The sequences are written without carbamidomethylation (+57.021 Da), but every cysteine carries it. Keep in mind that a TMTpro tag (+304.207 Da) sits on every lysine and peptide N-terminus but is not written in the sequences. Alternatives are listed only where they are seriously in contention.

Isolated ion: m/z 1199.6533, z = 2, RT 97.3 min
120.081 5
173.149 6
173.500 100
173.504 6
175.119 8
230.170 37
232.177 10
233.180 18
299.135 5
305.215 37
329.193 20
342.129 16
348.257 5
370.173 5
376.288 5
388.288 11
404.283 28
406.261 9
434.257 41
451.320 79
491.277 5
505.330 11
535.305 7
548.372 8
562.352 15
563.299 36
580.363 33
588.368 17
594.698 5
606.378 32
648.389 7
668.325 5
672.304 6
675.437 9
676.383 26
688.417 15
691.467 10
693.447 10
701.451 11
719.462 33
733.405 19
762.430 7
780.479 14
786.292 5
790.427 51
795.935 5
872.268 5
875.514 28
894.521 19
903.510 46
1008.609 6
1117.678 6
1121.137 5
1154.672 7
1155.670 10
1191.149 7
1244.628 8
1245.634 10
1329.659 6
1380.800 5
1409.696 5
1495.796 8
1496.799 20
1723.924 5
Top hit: EELGGLPEDFLNSLEK, 99%
Theoretical neutral mass: 2397.2925 Da; Share of listed intensity explained: 53%; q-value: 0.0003; Protein: Thimet oligopeptidase (Thop1, P24155); Taxon: Rattus norvegicus; Observed mass: 2397.292 Da; Order taken from the database: P7-D9, F10-L11
Matched peaks: 451.320 -> y1, 790.427 -> b5, 903.510 -> b6, 434.257 -> b1, 305.215 -> tag ion, 563.299 -> b2, 580.363 -> y2, 875.514 -> a6, 676.383 -> b3, 894.521 -> y5, 733.405 -> b4, 342.129 -> internal-PED, 562.352 -> y2-H2O, 780.479 -> y4, 693.447 -> y3, 1245.634 -> b9+i, 406.261 -> a1, 675.437 -> y3-H2O, 1244.628 -> b9, 1495.796 -> y10, 648.389 -> a3, 762.430 -> a5, 535.305 -> a2, 1154.672 -> y7, 1191.149 -> p-NH3^2, 120.081 -> imm(F), 795.935 -> y11-H2O^2

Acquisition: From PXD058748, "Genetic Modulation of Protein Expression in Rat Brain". Species: Rattus norvegicus. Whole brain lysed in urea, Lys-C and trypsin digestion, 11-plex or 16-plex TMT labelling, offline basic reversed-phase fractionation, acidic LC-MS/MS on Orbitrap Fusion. Cleavage enzyme: trypsin. Mass spectrometer: Orbitrap Fusion. Fragmentation method: HCD.